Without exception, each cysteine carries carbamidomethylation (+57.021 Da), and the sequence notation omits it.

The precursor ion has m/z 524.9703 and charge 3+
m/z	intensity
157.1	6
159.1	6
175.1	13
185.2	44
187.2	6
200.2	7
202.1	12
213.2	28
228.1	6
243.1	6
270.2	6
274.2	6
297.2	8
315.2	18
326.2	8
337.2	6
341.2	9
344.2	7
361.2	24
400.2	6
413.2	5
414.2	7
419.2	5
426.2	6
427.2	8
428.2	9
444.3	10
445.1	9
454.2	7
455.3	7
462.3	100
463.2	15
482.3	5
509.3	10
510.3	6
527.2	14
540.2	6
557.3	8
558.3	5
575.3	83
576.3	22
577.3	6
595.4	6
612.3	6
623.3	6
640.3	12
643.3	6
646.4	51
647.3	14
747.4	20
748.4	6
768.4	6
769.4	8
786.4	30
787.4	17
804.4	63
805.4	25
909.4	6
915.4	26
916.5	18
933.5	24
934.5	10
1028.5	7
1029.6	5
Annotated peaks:
175.1  y1
274.2  y2
361.2  y3
462.3  y4
575.3  y5
646.4  y6
747.4  y7
804.4  y8
933.5  y9
213.2  b2
326.2  b3
413.2  b4
527.2  b5
640.3  b6
769.4  b7
157.1  y1-H2O
344.2  y3-NH3
444.3  y4-H2O
557.3  y5-H2O
1028.5  y10-H2O
509.3  b5-H2O
623.3  b6-NH3
455.3  b9-H2O++
185.2  a2
463.2  y4 isotope
576.3  y5 isotope
647.3  y6 isotope
748.4  y7 isotope
805.4  y8 isotope
934.5  y9 isotope
Top hit: VLLSNLEGTAITSVR
Probability correct: 99%
Other contenders: none
Theoretical neutral mass: 1571.8883 Da
Cleavages seen: 13 of 14
Organism: Trichodesmium erythraeum
Order not fixed by the main ion series: V1-L2

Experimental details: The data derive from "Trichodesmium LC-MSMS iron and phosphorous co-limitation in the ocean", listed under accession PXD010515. Organism(s): Trichodesmium erythraeum IMS101. Trichodesmium erythraeum IMS101 was grown under replete, iron-limited, phosphorus-limited and Fe/P co-limited conditions. Cell lines had been selected under 380 or 750 ppm CO2 for about 7 years. The study compares label-free proteomes across nutrient and CO2 treatments with three biological replicates each. The sample: strain: IMS101. Protease used: trypsin. These spectra were measured on Orbitrap Fusion. Fragment tolerance: 0.5 m/z.